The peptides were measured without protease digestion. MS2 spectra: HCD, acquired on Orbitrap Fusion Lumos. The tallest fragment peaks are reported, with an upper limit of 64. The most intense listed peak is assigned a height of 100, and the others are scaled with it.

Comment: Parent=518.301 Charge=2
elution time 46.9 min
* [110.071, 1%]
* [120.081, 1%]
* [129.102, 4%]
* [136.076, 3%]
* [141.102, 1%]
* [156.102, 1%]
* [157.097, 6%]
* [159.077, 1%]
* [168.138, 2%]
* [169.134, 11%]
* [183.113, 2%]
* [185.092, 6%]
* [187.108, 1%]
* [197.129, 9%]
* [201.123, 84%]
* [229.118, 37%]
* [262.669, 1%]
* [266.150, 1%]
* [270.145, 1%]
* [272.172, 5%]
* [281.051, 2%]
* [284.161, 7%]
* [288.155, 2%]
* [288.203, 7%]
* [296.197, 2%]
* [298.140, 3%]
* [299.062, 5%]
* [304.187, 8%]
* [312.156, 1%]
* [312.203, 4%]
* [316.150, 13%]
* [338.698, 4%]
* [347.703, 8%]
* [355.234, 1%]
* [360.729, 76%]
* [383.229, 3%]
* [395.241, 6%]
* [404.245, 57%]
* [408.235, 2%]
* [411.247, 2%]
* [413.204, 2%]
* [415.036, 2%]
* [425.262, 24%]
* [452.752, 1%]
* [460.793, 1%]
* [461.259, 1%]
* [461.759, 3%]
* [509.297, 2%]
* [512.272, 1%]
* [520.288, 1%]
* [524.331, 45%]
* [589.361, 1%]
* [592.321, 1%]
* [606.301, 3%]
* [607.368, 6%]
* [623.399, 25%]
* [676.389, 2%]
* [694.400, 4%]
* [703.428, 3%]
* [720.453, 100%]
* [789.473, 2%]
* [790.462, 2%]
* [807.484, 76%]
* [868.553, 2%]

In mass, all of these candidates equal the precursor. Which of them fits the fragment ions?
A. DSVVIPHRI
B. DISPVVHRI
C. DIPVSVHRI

Choice B, DISPVVHRI.

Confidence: 0.99
Labelled peaks:
- imm. H, 110.071
- SP-CO internal, 157.097
- PV-CO internal, 169.134
- SP internal, 185.092
- PV internal, 197.129
- a2, 201.123
- b2, 229.118
- y4^2, 262.669
- SPV-H2O internal, 266.150
- SPV internal, 284.161
- a3, 288.155
- y2, 288.203
- PVV internal, 296.197
- b3-H2O, 298.140
- y5^2, 312.203
- b3, 316.150
- y6^2, 360.729
- SPVV internal, 383.229
- y7-H2O^2, 395.241
- y7^2, 404.245
- y3-NH3, 408.235
- b4, 413.204
- y3, 425.262
- b8^2, 452.752
- y8^2, 460.793
- p-H2O^2, 509.297
- b5, 512.272
- y4, 524.331
- PVVHR internal, 589.361
- y5, 623.399
- y6-NH3, 703.428
- y6, 720.453
- y7-H2O, 789.473
- y7-NH3, 790.462
- y7, 807.484